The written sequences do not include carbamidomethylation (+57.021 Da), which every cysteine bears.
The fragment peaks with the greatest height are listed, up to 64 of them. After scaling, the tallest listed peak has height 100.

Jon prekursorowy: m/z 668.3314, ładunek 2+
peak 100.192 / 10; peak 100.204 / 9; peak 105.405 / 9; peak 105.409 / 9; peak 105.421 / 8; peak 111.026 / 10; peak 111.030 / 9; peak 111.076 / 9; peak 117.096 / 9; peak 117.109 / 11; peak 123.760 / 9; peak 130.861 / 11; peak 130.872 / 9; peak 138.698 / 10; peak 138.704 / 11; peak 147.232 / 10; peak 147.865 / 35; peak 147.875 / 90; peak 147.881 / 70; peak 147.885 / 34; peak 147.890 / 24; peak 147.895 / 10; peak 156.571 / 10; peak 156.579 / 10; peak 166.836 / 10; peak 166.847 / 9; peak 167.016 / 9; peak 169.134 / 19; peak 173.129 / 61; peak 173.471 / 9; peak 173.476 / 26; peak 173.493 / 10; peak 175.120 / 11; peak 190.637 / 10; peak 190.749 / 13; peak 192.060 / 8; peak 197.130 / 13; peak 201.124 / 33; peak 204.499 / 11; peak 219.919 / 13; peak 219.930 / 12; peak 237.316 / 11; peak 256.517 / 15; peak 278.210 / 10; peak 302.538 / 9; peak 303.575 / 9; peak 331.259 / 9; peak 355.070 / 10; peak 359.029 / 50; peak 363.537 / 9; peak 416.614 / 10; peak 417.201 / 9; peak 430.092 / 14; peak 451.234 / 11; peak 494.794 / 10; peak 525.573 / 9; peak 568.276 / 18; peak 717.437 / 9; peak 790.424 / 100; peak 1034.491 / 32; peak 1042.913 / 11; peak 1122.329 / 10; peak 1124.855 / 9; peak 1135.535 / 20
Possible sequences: {"SLTDEPFAKGDR": "fairly confident, 90%"}
PTMs: none
Elemental formula: C57H90N16O21
Precursor mass error: +1.2 ppm
Cleavages seen: 5 of 11
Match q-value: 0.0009
Order not fixed by the main ion series: S1-L2, P6-D11
Peak annotations:
- y1, 175.120
- y7, 790.424
- y9, 1034.491
- y10, 1135.535
- y10^2, 568.276
- b2, 201.124
- b4, 417.201
- y8-H2O^2, 451.234
- a2, 173.129

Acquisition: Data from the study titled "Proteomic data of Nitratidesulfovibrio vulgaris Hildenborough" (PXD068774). The origin of the sample is Nitratidesulfovibrio vulgaris str. Hildenborough. The sample: strain: Hildenborough DSM 644; material: whole cell pellet; treatment: no sulfamethoxazole; dose: 0 µM; medium: hydrogen, acetate, sulfate; time: day 31, late stationary phase; extract: tryptic digest of crude extract. The sample was digested using trypsin. Setup: Orbitrap Fusion, HCD.